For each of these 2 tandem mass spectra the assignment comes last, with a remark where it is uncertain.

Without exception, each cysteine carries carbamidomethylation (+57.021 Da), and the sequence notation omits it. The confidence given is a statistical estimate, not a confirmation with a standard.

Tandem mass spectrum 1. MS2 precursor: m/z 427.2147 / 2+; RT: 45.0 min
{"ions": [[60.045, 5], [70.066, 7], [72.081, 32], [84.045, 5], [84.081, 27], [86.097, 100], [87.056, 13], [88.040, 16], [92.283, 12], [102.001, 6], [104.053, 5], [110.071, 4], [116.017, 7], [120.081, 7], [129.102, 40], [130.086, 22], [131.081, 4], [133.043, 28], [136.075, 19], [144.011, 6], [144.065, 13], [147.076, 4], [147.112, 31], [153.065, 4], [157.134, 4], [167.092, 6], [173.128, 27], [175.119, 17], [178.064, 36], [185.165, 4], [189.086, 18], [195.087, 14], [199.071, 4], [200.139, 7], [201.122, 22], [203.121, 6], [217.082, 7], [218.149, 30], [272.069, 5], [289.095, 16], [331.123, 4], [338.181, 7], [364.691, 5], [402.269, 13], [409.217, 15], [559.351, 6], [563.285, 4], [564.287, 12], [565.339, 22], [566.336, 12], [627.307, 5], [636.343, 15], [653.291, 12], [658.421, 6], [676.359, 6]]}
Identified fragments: y1 +R = 175.119 | y2 +Y = 338.181 | y3 +A = 409.217 | y5 +NL = 636.343 | b2 +DT = 217.082 | b3 +N = 331.123 | b2-H2O = 199.071 | a1 = 88.040 | a2 = 189.086 | immonium L/I = 86.097 | immonium N = 87.056 | immonium Y = 136.075
What it could be:
* DTNLAYR with an M+1 precursor (confidence 65%)
* CQYALAK (confidence 15%)
* another sequence or form (confidence 20%)
More than one peptide fits the precursor and some of the fragments.

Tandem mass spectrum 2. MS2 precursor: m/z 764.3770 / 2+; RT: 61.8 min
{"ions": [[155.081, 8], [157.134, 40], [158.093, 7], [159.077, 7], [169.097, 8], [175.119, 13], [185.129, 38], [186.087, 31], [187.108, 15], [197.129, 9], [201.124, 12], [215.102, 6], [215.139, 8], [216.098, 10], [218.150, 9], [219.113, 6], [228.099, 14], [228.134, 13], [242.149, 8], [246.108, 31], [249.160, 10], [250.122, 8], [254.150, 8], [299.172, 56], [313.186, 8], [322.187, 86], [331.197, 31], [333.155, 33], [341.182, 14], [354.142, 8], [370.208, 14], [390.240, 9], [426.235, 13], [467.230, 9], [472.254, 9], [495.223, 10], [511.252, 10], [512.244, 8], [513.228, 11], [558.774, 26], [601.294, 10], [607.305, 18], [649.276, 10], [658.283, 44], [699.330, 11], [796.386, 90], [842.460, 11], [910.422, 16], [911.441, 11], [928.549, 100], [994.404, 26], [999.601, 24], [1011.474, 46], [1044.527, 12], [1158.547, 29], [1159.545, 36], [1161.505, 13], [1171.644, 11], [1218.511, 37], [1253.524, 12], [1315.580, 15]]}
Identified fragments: y4 = 511.252 | y7 +P[Oxidation]AT = 796.386 | y8 +N = 910.422 | y9 +T = 1011.474 | y10 +F = 1158.547 | b2 +AI = 185.129 | b3 +N = 299.172 | b4 +A = 370.208 | b6-NH3 = 601.294 | a2 = 157.134 | internal-NAF = 333.155 | y10 13C = 1159.545
What it could be:
* AINAFTNP[Oxidation]ATNSYK (confidence 55%)
* another sequence or form (confidence 45%)

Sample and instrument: Enzymatic digestion was performed using trypsin. Instrument = Q Exactive.